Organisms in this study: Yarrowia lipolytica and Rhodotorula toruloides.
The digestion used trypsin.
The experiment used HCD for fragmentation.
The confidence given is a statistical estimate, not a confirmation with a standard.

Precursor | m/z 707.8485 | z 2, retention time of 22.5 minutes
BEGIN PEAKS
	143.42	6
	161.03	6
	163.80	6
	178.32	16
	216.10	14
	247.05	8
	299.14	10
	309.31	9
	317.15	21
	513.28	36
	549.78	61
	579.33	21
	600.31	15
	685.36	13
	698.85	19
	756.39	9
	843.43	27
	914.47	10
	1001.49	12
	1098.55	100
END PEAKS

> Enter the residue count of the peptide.
Number of residues: 16.

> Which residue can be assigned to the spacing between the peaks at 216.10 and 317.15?
The peaks are 101.05 apart, matching threonine (T) with residue mass 101.05.

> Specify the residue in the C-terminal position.
It is arginine (R).

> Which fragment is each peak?
216.10 (b3), 299.14 (b4-H2O), 317.15 (b4), 513.28 (y5), 549.78 (y12(2+)), 600.31 (y13(2+)), 685.36 (y7), 698.85 (p-H2O(2+)), 756.39 (y8), 843.43 (y9), 914.47 (y10), 1001.49 (y11), 1098.55 (y12)

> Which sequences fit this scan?
* SGATPSASAATPGPSR [99%]

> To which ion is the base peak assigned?
At m/z 1098.55: y12, corresponding to the last 12 residues (PSASAATPGPSR), charge 1+.